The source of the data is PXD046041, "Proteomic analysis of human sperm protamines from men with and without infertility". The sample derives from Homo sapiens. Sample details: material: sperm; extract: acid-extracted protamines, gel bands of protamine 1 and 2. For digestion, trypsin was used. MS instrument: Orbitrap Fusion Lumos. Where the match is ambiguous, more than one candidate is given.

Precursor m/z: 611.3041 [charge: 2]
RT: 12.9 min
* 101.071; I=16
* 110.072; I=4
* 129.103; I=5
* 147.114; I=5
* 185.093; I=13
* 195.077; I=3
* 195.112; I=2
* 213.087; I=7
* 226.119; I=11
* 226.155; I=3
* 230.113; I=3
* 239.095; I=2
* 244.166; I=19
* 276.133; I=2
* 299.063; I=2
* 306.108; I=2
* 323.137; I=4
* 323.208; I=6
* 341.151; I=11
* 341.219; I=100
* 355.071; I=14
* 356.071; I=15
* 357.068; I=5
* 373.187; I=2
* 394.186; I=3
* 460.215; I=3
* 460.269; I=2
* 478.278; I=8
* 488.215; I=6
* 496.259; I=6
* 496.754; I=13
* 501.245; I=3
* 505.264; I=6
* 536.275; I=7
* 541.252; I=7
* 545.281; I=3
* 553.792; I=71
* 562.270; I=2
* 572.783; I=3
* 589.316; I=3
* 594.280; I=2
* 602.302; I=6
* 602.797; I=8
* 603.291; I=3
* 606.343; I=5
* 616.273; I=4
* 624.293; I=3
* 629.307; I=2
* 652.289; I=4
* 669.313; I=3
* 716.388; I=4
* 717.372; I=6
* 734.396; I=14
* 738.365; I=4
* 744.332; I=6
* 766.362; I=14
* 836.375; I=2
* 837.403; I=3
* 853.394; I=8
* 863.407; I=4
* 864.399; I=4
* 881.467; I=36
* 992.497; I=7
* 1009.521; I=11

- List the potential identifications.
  {"DPQFQQHPPK": "secure"}

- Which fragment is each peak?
  147.114 -> y_1; 244.166 -> y_2; 341.219 -> y_3; 478.278 -> y_4; 606.343 -> y_5; 734.396 -> y_6; 881.467 -> y_7; 1009.521 -> y_8; 505.264 -> y_8²⁺; 553.792 -> y_9²⁺; 213.087 -> b_2; 488.215 -> b_4; 616.273 -> b_5; 744.332 -> b_6; 129.103 -> y_1-H2O; 226.155 -> y_2-H2O; 323.208 -> y_3-H2O; 460.269 -> y_4-H2O; 589.316 -> y_5-NH3; 717.372 -> y_6-NH3; 992.497 -> y_8-NH3; 496.754 -> y_8-NH3²⁺; 545.281 -> y_9-NH3²⁺; 195.077 -> b_2-H2O; 323.137 -> b_3-H2O; 185.093 -> a_2; 602.302 -> precursor-H2O²⁺; 602.797 -> precursor-NH3²⁺; 195.112 -> internal-PP; 226.119 -> internal-PQ; 276.133 -> internal-QF; 373.187 -> internal-PQF; 394.186 -> internal-QQH; 501.245 -> internal-PQFQ; 541.252 -> internal-FQQH; 629.307 -> internal-PQFQQ; 766.362 -> internal-PQFQQH; 101.071 -> imm. Q; 110.072 -> imm. H

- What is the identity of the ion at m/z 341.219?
  Ion y_3 is the peak at m/z 341.219: the last 3 residues (PPK), charge 1+.